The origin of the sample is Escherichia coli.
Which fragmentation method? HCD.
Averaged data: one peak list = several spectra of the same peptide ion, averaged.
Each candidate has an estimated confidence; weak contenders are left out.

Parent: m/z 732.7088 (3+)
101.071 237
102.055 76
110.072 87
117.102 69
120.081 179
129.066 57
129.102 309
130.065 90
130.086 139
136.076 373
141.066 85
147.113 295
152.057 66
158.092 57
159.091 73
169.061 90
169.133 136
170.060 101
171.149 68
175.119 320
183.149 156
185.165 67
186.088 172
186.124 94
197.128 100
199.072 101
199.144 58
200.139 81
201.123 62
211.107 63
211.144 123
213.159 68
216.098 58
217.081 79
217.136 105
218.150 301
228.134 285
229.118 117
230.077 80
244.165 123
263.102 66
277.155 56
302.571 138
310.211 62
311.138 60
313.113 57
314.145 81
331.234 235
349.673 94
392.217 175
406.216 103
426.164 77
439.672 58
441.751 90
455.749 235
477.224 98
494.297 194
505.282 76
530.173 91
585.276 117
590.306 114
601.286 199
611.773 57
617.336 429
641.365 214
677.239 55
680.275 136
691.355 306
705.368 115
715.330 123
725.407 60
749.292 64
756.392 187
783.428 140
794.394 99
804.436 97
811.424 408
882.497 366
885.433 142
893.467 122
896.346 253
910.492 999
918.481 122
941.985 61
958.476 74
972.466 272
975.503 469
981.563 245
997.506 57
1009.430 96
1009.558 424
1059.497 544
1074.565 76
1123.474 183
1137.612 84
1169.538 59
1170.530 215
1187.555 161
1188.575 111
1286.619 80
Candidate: ANQMRPIVVQSSEDFYLAK
Confidence in the match: 99%
Modified residues: none
Elemental formula: C97H154N26O30S
Calculated monoisotopic mass: 2195.1045 Da
Ions assigned:
101.071 → imm. Q
102.055 → imm. E
120.081 → imm. F
129.102 → y1-H2O+
130.086 → y1-NH3+
136.076 → imm. Y
147.113 → y1+
158.092 → a2+
169.061 → b2-NH3+
171.149 → int VV-CO
183.149 → int PI-CO
185.165 → int IV-CO
186.088 → b2+
199.072 → int SE-H2O
199.144 → int VV
200.139 → y2-H2O+
201.123 → y2-NH3+
211.144 → int PI
213.159 → int IV
216.098 → int QS
217.081 → int SE
218.150 → y2+
228.134 → int VQ
263.102 → int DF
277.155 → int YL
310.211 → int PIV
311.138 → int FY
314.145 → b3+
331.234 → y3+
349.673 → b6++
406.216 → b7++
426.164 → int DFY
455.749 → b8++
494.297 → y4+
505.282 → b9++
585.276 → y10-H2O++
601.286 → b5+
641.365 → y5+
756.392 → y6+
783.428 → a7+
794.394 → b7-NH3+
811.424 → b7+
882.497 → a8+
885.433 → y7+
893.467 → b8-NH3+
910.492 → b8+
941.985 → y16++
972.466 → y8+
981.563 → a9+
997.506 → y17-NH3++
1009.558 → b9+
1059.497 → y9+
1137.612 → b10+
1169.538 → y10-H2O+
1170.530 → y10-NH3+
1187.555 → y10+
1188.575 → y10+ M+1
1286.619 → y11+